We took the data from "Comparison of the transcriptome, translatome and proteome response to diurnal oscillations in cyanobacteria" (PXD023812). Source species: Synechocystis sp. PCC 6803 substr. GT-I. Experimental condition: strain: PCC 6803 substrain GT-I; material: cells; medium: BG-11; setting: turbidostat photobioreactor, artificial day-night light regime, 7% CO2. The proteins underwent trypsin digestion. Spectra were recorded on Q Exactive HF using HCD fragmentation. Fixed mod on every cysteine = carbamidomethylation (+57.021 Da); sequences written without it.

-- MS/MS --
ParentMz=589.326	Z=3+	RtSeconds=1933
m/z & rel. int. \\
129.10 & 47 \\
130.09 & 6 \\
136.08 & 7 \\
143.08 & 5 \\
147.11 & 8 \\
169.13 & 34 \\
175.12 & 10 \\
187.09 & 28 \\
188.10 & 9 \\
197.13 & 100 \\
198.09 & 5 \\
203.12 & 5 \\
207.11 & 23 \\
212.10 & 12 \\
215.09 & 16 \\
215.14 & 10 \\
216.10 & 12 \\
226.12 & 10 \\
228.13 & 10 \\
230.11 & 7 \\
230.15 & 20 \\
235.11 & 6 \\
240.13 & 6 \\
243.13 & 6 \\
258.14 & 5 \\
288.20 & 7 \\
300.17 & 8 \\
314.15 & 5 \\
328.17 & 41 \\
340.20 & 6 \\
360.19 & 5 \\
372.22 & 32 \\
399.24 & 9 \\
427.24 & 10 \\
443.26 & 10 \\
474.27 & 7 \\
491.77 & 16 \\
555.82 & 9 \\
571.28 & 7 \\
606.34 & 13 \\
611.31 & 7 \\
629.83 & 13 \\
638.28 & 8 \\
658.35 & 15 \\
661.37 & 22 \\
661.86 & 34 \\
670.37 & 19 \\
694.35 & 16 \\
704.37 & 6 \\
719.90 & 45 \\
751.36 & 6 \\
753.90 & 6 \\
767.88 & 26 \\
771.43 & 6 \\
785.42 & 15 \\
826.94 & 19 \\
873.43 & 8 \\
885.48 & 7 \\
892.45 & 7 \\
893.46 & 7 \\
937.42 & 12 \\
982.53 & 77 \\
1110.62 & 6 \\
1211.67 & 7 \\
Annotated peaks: 147.11 = y1 +K, 372.22 = y3 +PQ, 443.26 = y4 +A, 658.35 = y6 +SQ, 771.43 = y7 +L, 885.48 = y8 +N, 982.53 = y9 +P, 491.77 = y9^2+, 1110.62 = y10 +K, 555.82 = y10^2+, 1211.67 = y11 +T, 606.34 = y11^2+, 670.37 = y12^2+ +Q, 719.90 = y13^2+ +V, 785.42 = y14^2+ +M, 197.13 = b2 +[Delta:H(2)C(2)]-LG, 328.17 = b3 +M, 427.24 = b4 +V, 129.10 = y1-H2O, 130.09 = y1-NH3, 258.14 = y2-NH3, 661.37 = y12-H2O^2+, 661.86 = y12-NH3^2+, 169.13 = a2, 300.17 = a3, 399.24 = a4, 188.10 = SQ-CO internal, 198.09 = SQ-H2O internal, 212.10 = PN internal, 216.10 = SQ internal, 226.12 = PQ internal, 228.13 = VQ internal, 230.11 = QT internal, 230.15 = TK internal, 340.20 = KPN internal, 611.31 = PNLSQA internal
Peptide call: [Delta:H(2)C(2)]-LGMVQTKPNLSQAPQK
Probability: 65%
Precursor neutral mass: 1764.956 Da